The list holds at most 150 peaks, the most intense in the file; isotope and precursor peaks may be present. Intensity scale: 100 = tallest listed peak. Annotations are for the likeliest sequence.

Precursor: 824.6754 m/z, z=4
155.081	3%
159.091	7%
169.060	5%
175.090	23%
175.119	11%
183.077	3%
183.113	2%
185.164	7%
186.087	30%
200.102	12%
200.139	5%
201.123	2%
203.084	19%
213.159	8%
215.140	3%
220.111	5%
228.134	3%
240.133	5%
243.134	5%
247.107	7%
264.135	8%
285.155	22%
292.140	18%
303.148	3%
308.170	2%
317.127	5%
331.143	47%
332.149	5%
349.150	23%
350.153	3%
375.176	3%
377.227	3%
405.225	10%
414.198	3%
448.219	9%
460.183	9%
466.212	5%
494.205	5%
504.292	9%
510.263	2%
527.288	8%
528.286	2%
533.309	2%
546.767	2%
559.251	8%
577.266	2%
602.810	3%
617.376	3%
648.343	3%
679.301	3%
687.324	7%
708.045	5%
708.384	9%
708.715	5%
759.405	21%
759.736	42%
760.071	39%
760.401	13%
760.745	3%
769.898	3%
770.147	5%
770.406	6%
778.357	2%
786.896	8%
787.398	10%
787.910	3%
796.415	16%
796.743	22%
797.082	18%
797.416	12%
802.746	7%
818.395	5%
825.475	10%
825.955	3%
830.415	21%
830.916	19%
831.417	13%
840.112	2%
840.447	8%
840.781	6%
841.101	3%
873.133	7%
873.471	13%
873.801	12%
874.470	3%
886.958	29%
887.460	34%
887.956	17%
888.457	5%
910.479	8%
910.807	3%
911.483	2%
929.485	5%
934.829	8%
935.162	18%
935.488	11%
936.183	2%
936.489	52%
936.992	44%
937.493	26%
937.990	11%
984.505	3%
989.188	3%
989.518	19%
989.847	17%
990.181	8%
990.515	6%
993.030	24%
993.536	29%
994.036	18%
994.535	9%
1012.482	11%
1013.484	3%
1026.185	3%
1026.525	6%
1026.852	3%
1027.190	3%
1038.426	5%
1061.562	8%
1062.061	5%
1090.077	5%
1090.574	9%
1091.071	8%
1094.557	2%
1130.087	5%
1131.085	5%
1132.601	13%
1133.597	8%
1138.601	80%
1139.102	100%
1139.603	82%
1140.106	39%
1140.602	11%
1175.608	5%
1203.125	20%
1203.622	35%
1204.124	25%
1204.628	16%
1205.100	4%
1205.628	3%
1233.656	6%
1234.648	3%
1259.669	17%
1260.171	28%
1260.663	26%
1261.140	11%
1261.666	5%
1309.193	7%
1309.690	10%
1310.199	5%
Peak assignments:
175.119 → y1
527.288 → y5
687.324 → y6
1012.482 → y9
786.896 → y14 2+
830.415 → y15 2+
886.958 → y16 2+
936.489 → y17 2+
993.030 → y18 2+
1061.562 → y19 2+
708.045 → y19 3+
1090.077 → y20 2+
1138.601 → y21 2+
759.405 → y21 3+
1203.125 → y22 2+
1259.669 → y23 2+
840.112 → y23 3+
1309.193 → y24 2+
873.133 → y24 3+
934.829 → y26 3+
989.188 → y27 3+
203.084 → b2
331.143 → b3
494.205 → b4
778.357 → b7
510.263 → y5-NH3
1130.087 → y21-NH3 2+
175.090 → a2
303.148 → a3
466.212 → a4
155.081 → int. PG
183.113 → int. LS-H2O
185.164 → int. VI-CO
186.087 → int. GQ
200.102 → int. AQ
200.139 → int. QV-CO
201.123 → int. LS
213.159 → int. VI
215.140 → int. IE-CO
228.134 → int. QV
243.134 → int. IE
285.155 → int. GQV
292.140 → int. PGH
308.170 → int. GHI
349.150 → int. QYG
405.225 → int. PGHI
448.219 → int. YGQV
504.292 → int. SFIR
617.376 → int. PGHIVL
332.149 → b3 M+1
350.153 → int. QYG M+1
708.384 → y19 3+ M+1
708.715 → y19 3+ M+2
759.736 → y21 3+ M+1
760.071 → y21 3+ M+2
760.401 → y21 3+ M+3
787.398 → y14 2+ M+1
830.916 → y15 2+ M+1
831.417 → y15 2+ M+2
873.471 → y24 3+ M+1
873.801 → y24 3+ M+2
887.460 → y16 2+ M+1
887.956 → y16 2+ M+2
888.457 → y16 2+ M+3
935.162 → y26 3+ M+1
935.488 → y26 3+ M+2
936.992 → y17 2+ M+1
937.493 → y17 2+ M+2
937.990 → y17 2+ M+3
993.536 → y18 2+ M+1
994.036 → y18 2+ M+2
994.535 → y18 2+ M+3
1013.484 → y9 M+1
1062.061 → y19 2+ M+1
1090.574 → y20 2+ M+1
1091.071 → y20 2+ M+2
1139.102 → y21 2+ M+1
1139.603 → y21 2+ M+2
1140.106 → y21 2+ M+3
1203.622 → y22 2+ M+1
1204.124 → y22 2+ M+2
1204.628 → y22 2+ M+3
1260.171 → y23 2+ M+1
1260.663 → y23 2+ M+2
1309.690 → y24 2+ M+1
1310.199 → y24 2+ M+2
Leading candidate: MAQYGQVIEPGHIVLSGSFIRPVEC[Carbamidomethyl]PPGTR (0.99)
Monoisotopic mass: 3294.6642 Da
Precursor error: +2.5 ppm
Cleavages seen: 18 of 29
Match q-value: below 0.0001
Taxon: Ruegeria pomeroyi
Measured neutral mass: 3294.672 Da
Order not fixed by the main ion series: M1-A2, G5-Q6, G17-R21, P22-E24, P26-T29

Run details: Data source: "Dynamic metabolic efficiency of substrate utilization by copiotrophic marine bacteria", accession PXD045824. Species listed for the study: Alteromonas macleodii and Ruegeria pomeroyi DSS-3. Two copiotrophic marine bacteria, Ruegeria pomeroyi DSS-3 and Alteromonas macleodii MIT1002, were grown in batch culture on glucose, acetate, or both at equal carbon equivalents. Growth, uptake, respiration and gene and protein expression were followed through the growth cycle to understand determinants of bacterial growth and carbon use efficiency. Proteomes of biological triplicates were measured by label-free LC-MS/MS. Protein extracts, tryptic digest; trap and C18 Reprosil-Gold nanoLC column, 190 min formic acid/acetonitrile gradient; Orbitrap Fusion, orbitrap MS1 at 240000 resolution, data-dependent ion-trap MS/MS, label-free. Conditions of this sample: strain: DSS-3; material: cells; medium: acetate. The proteins underwent trypsin digestion. The peptides were measured on Orbitrap Fusion.